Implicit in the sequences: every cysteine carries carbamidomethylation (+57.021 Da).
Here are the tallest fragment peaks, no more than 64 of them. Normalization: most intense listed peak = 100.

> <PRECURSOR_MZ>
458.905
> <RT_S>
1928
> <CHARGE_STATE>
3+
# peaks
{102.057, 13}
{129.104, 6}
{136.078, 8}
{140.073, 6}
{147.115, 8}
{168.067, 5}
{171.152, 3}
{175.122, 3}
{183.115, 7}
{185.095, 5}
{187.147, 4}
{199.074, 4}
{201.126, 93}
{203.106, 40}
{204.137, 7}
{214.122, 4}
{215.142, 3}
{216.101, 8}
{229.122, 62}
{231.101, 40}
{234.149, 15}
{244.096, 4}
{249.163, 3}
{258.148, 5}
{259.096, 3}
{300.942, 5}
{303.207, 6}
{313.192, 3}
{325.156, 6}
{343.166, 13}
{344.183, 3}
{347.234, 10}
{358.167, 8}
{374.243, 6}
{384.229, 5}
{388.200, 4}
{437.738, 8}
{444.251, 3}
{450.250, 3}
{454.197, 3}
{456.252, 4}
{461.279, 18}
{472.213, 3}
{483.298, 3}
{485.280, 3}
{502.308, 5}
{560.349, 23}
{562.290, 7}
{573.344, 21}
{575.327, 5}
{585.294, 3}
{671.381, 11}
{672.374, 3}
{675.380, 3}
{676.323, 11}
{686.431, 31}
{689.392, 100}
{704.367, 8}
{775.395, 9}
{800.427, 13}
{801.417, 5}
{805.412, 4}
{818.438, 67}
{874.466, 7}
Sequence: NESGIVVNSHYR, probability 90%
Modified residues: none
Formula: C58H91N19O20
Calculated monoisotopic mass: 1373.6688 Da
Backbone bonds with an ion: 6 of 11
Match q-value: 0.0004
Source protein: Homoserine dehydrogenase (hom, A0A1D2KIY0)
Residues: 412-423
Taxon: Brochothrix thermosphacta
Neutral mass: 1373.693 Da
What each peak is:
immonium E: 102.057
immonium Y: 136.078
y1: 175.122
a2: 216.101
b2: 244.096
y6++: 388.200
y7++: 437.738
y8-H2O++: 485.280
y4: 562.290
y5: 676.323
y6: 775.395
y7: 874.466
Probably co-isolated: VEEVNLSK, 2+, precursor 459.26. Ions: y1 147.115, b2 229.122, y2 234.149, y3 347.234, b3 358.167, y4 461.279, y5 560.349, y6 689.392, y7 818.438

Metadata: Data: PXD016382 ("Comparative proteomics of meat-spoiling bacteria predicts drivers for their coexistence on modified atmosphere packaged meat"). Sample details: material: bacterial cells; medium: meat simulation medium; time: exponential growth phase. Proteins were cut into peptides with trypsin. MS2 spectra: HCD, acquired on Q Exactive HF-X.